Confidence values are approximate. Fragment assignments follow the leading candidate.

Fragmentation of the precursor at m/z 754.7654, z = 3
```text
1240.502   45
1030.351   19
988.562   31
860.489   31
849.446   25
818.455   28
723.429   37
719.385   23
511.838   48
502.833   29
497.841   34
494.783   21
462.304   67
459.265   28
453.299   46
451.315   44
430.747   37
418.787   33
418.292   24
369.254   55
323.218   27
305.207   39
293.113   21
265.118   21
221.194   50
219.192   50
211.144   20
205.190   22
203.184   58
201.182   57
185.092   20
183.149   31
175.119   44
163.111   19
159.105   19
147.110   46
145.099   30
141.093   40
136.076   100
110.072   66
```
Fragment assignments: 451.32 is y1 | 723.43 is y4 | 860.49 is y5 | 430.75 is y5 2+ | 719.39 is b4 | 818.46 is b5 | 988.56 is b7 | 110.07 is imm(H)
Candidate: [iTRAQ8plex]-GDLEVVAITTVHGNTK[iTRAQ8plex] - highly likely
Modifications: an iTRAQ 8-plex tag on the N-terminus and an iTRAQ 8-plex tag on K16
Explained intensity: 20%
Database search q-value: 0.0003
From protein: Inosine/uridine-preferring nucleoside hydrolase domain-containing protein (C7M84_012361, A0A3R7QJH1)
Residues: 50-65
Residues whose order the peaks leave open: G1-E4, V6-A7, I8-V11, G13-T15

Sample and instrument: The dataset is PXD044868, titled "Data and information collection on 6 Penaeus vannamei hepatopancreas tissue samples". This sample is of Penaeus vannamei origin. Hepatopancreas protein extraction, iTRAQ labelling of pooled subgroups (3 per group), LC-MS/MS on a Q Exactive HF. Conditions of this sample: material: hepatopancreas; treatment: white spot syndrome virus infection; time: 12 h post infection. Digestion was done with trypsin. Measurements were performed with Q Exactive HF as the instrument.